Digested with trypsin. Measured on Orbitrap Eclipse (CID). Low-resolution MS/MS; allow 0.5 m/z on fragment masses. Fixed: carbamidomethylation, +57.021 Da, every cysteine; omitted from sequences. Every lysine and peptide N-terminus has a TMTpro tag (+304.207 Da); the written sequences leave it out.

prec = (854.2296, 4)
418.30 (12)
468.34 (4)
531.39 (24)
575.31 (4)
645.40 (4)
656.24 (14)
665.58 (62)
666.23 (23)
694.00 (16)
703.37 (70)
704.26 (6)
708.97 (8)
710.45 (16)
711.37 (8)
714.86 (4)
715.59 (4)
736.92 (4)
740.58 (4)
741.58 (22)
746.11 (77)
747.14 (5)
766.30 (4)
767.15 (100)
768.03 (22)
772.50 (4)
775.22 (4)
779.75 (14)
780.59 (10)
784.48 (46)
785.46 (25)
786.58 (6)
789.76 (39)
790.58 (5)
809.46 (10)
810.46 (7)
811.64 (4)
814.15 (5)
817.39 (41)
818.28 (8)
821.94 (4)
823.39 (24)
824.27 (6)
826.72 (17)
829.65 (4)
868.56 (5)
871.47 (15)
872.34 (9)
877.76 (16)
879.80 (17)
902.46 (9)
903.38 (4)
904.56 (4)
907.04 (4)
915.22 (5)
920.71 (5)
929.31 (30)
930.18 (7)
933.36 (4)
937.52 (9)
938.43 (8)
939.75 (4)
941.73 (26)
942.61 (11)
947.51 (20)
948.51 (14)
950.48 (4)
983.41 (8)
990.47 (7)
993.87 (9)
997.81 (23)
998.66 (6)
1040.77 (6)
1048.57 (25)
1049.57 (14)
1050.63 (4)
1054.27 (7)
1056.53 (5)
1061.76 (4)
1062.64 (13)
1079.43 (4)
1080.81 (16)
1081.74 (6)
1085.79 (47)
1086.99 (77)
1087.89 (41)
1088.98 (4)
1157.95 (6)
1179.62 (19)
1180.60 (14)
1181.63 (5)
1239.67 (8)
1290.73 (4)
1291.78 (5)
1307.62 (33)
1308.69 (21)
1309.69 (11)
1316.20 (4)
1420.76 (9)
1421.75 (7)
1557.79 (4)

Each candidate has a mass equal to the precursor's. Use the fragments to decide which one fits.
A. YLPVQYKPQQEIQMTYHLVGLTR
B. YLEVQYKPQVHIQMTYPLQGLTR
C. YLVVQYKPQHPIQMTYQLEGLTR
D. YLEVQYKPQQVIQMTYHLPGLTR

Result: B, YLEVQYKPQVHIQMTYPLQGLTR. The b and y ion matches total 6 for A, 32 for B, 9 for C and 19 for D.

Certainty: secure
Fragment matches:
784.48  y7
947.51  y8
1048.57  y9
1179.62  y10
1307.62  y11
1420.76  y12
1557.79  y13
779.75  y13^2
941.73  y16^2
1239.67  y18^2
826.72  y18^3
902.46  y20^3
468.34  b1
710.45  b3
809.46  b4
937.52  b5
767.15  b7^2
879.80  b9^2
929.31  b10^2
997.81  b11^2
665.58  b11^3
1054.27  b12^2
703.37  b12^3
746.11  b13^3
789.76  b14^3
823.39  b15^3
877.76  b16^3
1080.81  b22^3
711.37  b3 M+1
785.46  y7 M+1
948.51  y8 M+1
1049.57  y9 M+1
1180.60  y10 M+1
1308.69  y11 M+1
1421.75  y12 M+1